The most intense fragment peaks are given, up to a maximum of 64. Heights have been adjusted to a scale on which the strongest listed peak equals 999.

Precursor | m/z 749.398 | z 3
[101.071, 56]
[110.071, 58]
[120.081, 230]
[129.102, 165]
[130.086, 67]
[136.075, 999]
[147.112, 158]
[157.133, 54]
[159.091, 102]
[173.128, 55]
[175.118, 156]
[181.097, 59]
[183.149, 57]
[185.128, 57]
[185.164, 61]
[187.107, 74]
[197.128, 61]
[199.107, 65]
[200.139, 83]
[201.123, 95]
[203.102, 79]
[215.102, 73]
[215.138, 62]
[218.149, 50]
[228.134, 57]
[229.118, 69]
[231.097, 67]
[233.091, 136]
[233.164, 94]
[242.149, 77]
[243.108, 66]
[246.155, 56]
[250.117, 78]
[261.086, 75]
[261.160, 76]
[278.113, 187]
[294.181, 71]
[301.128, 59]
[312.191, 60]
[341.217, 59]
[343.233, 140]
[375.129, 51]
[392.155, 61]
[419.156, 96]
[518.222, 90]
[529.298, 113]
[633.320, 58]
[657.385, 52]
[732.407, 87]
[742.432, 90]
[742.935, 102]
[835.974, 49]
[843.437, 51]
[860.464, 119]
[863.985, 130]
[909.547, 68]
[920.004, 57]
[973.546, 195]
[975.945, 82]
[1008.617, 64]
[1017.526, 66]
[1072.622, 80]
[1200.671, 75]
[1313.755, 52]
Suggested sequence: YNNQGWGLLQVLQNM(ox)KPVK
ID confidence: confident
Could also be: none
Molecular formula: C101H160N28O28S
Calculated mass: 2245.1678 Da
Bonds covered: 12 of 18
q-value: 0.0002
Precursor neutral mass: 2245.172 Da
Peak labels:
136.08 → immonium Y
973.55 → y8
278.11 → b2
129.10 → y1-H2O
147.11 → y1
343.23 → y3
863.99 → y15²⁺
860.46 → y7
742.94 → y13²⁺ iso1
159.09 → immonium W
742.43 → y13²⁺
732.41 → y6
200.14 → internal QV-CO
1072.62 → y9
250.12 → a2
242.15 → internal LQ
261.09 → b2-NH3
1200.67 → y10
909.55 → y8-CH4SO
130.09 → y1-NH3
243.11 → internal NQ
1008.62 → y9-CH4SO
392.16 → b3
197.13 → internal PV
301.13 → internal GWG
341.22 → internal LQV
228.13 → internal QV
101.07 → immonium Q
1313.76 → y11
657.39 → y11²⁺
375.13 → b3-NH3
843.44 → y7-NH3

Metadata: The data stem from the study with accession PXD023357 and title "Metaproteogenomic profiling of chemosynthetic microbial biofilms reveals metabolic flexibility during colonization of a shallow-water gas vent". Metaproteogenomic study of filamentous chemosynthetic microbial biofilms at a shallow-water CO2/H2S gas vent, comparing a young biofilm (grown 4 days on glass slides) with an established filament community on rocks. One sample of each stage was analysed by label-free metaproteomics, with metagenomes used for protein identification. Sample details: organism: microbial mat metagenome (Epsilon- and Gammaproteobacteria); material: filamentous microbial biofilm; setting: shallow-water marine gas vent, about 3 m depth; extract: total protein, Laemmli buffer and urea, in-gel trypsin digest; method: label-free nanoLC-MS/MS, C18, Q Exactive HF, data-dependent acquisition. Cleavage enzyme: trypsin.